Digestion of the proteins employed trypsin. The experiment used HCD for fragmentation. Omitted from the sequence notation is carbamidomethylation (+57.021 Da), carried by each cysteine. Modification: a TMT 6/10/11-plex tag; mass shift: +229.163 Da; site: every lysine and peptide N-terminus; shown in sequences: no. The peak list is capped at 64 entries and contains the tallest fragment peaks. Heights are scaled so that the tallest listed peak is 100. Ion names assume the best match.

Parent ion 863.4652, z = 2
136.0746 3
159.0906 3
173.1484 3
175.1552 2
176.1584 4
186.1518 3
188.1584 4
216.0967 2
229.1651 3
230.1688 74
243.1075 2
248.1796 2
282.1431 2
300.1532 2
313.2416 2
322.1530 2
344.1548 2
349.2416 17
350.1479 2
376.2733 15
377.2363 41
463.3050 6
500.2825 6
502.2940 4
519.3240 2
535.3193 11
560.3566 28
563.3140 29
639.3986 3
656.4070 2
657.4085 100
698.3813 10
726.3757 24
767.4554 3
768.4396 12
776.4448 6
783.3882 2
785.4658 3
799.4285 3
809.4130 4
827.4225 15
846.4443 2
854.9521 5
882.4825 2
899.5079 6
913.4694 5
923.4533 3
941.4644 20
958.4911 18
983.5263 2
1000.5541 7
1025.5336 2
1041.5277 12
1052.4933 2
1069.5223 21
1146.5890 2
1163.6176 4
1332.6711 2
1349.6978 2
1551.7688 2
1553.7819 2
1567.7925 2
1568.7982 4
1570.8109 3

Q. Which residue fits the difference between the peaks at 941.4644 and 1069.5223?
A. Subtraction gives 128.0579, which matches the residue mass of glutamine (Q) (128.0586).

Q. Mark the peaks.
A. 136.0746 [Imm-Y]; 159.0906 [Imm-W]; 216.0967 [int. TN]; 230.1688 [tag ion]; 243.1075 [int. NQ]; 282.1431 [int. PPS]; 322.1530 [int. WY-CO]; 344.1548 [int. TNQ]; 349.2416 [a1]; 350.1479 [int. WY]; 376.2733 [y1]; 377.2363 [b1]; 463.3050 [y2]; 535.3193 [a2]; 560.3566 [y3]; 563.3140 [b2]; 639.3986 [y4-H2O]; 657.4085 [y4]; 698.3813 [a3]; 726.3757 [b3]; 767.4554 [y5-H2O]; 768.4396 [y5-NH3]; 785.4658 [y5]; 799.4285 [a4]; 809.4130 [b4-H2O]; 827.4225 [b4]; 854.9521 [parent-NH3²⁺]; 882.4825 [y6-NH3]; 899.5079 [y6]; 913.4694 [a5]; 923.4533 [b5-H2O]; 941.4644 [b5]; 983.5263 [y7-NH3]; 1000.5541 [y7]; 1041.5277 [a6]; 1052.4933 [b6-NH3]; 1069.5223 [b6]; 1146.5890 [y8-NH3]; 1163.6176 [y8]; 1349.6978 [y9]

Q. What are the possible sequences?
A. FWYTNQPPSK
Confidence: 0.99

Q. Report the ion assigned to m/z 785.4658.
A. The m/z 785.4658 peak is y5, meaning the last 5 residues (QPPSK), charge 1+.

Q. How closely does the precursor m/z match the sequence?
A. Calculated m/z 863.4719 implies an error of -7.7 ppm.

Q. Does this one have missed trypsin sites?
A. It has none.

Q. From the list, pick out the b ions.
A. b1, b2, b3, b4, b5 and b6.